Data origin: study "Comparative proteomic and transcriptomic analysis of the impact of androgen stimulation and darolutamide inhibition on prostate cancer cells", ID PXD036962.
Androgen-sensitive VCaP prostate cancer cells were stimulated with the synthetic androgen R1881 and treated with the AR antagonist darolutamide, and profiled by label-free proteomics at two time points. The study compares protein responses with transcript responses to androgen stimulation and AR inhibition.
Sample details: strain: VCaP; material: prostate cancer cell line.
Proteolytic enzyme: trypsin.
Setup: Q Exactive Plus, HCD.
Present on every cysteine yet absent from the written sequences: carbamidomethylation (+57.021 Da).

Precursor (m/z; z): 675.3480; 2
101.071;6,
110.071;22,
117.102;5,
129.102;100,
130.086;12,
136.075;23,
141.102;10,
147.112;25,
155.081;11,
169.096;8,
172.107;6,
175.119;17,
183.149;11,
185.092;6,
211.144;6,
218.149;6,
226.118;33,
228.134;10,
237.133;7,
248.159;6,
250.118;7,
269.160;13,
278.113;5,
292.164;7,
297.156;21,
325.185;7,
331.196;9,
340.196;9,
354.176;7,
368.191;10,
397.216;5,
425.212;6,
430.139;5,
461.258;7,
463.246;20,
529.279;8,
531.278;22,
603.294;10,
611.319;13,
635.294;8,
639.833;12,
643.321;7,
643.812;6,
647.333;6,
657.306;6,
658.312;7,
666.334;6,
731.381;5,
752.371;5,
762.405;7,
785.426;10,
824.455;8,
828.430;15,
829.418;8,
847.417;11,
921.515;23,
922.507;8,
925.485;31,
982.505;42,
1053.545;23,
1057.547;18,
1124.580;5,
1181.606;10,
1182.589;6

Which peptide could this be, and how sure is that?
{"APGAAGPPSGQIGNR": "high"}

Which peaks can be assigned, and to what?
m/z 175.12: y1
m/z 731.38: y7
m/z 828.43: y8
m/z 925.49: y9
m/z 463.25: y9++
m/z 982.51: y10
m/z 1053.55: y11
m/z 1124.58: y12
m/z 1181.61: y13
m/z 639.83: y14++
m/z 169.10: b2
m/z 226.12: b3
m/z 297.16: b4
m/z 368.19: b5
m/z 425.21: b6
m/z 141.10: a2
m/z 269.16: a4
m/z 340.20: a5
m/z 397.22: a6
m/z 354.18: internal-PGAAG
m/z 101.07: immonium Q

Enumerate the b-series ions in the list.
b2, b3, b4, b5 and b6.

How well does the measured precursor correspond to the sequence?
The calculated m/z is 675.3497, so the error is -2.5 ppm.

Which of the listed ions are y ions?
y1, y7, y8, y9, y10, y11, y12, y13 and y14.